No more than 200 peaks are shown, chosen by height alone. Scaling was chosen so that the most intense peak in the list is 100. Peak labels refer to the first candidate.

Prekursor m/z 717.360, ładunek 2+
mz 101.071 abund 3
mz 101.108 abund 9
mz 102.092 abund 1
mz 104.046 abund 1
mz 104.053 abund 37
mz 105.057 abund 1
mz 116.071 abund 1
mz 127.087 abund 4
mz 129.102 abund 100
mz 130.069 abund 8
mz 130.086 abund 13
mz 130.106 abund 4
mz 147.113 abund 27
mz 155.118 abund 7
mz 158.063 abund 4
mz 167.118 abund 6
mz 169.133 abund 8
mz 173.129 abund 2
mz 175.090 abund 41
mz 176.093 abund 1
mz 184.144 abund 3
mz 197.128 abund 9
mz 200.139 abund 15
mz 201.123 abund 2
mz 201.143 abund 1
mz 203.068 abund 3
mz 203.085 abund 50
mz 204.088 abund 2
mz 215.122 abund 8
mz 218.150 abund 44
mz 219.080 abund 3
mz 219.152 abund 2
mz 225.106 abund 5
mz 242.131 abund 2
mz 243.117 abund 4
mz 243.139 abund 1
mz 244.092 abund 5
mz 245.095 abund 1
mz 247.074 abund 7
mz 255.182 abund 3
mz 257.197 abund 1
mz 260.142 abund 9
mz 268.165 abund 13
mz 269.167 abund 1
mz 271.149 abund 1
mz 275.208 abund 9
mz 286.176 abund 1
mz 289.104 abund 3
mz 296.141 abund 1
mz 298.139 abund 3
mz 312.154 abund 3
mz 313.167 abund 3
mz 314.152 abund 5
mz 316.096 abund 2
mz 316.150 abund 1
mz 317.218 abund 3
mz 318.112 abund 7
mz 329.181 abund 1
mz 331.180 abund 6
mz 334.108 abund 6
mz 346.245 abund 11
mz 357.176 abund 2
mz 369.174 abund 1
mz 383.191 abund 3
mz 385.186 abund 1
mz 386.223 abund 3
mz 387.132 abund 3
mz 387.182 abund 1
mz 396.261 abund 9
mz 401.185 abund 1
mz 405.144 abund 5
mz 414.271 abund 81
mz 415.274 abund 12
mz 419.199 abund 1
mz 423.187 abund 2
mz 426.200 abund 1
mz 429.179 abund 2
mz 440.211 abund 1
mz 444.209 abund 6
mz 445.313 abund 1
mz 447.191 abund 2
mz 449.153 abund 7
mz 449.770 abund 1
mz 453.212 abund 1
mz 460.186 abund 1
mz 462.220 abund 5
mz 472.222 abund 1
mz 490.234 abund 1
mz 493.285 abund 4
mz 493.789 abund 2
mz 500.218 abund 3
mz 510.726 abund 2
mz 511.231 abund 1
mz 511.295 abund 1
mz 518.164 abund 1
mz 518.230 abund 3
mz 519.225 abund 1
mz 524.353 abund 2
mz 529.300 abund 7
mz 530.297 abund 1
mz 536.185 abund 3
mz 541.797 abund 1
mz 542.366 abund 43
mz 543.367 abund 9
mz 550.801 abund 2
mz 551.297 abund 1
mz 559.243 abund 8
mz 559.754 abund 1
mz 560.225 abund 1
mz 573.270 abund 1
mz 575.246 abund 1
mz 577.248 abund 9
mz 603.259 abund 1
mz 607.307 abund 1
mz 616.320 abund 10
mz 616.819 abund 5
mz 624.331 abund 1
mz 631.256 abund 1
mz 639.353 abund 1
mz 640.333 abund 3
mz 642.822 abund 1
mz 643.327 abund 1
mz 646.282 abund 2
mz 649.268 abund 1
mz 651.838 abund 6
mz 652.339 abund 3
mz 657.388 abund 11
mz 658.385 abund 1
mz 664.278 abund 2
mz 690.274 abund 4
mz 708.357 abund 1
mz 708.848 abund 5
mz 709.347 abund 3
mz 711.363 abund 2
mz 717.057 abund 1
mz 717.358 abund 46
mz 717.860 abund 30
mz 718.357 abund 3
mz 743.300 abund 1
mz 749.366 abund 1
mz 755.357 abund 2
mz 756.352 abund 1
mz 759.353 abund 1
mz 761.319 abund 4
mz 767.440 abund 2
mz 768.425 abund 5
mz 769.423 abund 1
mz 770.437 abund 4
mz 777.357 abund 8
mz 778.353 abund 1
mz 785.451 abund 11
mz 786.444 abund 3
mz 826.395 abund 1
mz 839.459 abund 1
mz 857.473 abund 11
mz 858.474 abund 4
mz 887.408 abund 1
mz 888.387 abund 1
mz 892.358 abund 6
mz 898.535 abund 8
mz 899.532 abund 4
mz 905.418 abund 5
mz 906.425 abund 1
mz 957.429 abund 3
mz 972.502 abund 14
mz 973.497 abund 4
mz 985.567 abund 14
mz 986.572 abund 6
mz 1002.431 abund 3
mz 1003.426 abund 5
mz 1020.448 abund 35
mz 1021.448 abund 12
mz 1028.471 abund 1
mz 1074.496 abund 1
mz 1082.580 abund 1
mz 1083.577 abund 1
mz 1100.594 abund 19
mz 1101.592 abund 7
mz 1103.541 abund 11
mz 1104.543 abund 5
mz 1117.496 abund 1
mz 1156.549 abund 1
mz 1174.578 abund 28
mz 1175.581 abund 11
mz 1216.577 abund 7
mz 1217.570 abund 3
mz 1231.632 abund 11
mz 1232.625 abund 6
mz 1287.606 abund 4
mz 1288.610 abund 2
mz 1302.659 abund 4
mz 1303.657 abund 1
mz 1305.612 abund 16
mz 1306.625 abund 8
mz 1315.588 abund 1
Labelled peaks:
147.113 y1
275.208 y2
346.245 y3
445.313 y4
542.366 y5
657.388 y6
785.451 y7
898.535 y8
449.770 y8++
985.567 y9
493.285 y9++
1100.594 y10
550.801 y10++
1231.632 y11
616.320 y11++
651.838 y12++
203.085 b2
449.153 b4
536.185 b5
649.268 b6
892.358 b8
1287.606 b12
129.102 y1-H2O
130.086 y1-NH3
257.197 y2-H2O
767.440 y7-H2O
768.425 y7-NH3
1082.580 y10-H2O
541.797 y10-H2O++
643.327 y12-NH3++
631.256 b6-H2O
175.090 a2
708.357 p-H2O++
708.848 p-NH3++
717.358 p++
268.165 PVA internal
298.139 DSL-H2O internal
312.154 DPV internal
316.096 MDS-H2O internal
316.150 DSL internal
318.112 AMD internal
329.181 SLQ internal
334.108 MDS internal
357.176 LQD internal
383.191 DPVA internal
396.261 PVAK internal
405.144 AMDS internal
440.211 QDPV internal
444.209 DSLQ internal
447.191 MDSL internal
101.071 Q immonium
101.108 K immonium
104.053 M immonium
105.057 M immonium isotope
130.106 y1-H2O isotope
176.093 a2 isotope
204.088 b2 isotope
269.167 PVA internal isotope
493.789 y9++ isotope
543.367 y5 isotope
616.819 y11++ isotope
652.339 y12++ isotope
709.347 p-NH3++ isotope
717.860 p++ isotope
718.357 p++ 2nd isotope
769.423 y7-NH3 isotope
899.532 y8 isotope
986.572 y9 isotope
1083.577 y10-H2O isotope
1101.592 y10 isotope
1232.625 y11 isotope
1288.610 b12 isotope
Candidate: MAMDSLQDPVAKK
Match confidence: 0.99
Molecular formula: C60H104N16O20S2; Calculated mass: 1432.7054 Da; Matched intensity: 53%; Cleavages seen: 12 of 12; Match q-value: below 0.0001; Species: Caulobacter vibrioides; Neutral mass: 1432.705 Da; Order not shown by the fragments: none

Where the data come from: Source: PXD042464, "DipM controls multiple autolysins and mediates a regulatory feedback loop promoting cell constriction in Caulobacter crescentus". The sample originates from Caulobacter vibrioides. Sample details: strain: NA1000 derivative; material: cells; extract: anti-FLAG co-immunoprecipitation after formaldehyde crosslinking. Protein digestion was performed with trypsin. Instrument = Q Exactive Plus; fragmentation = HCD.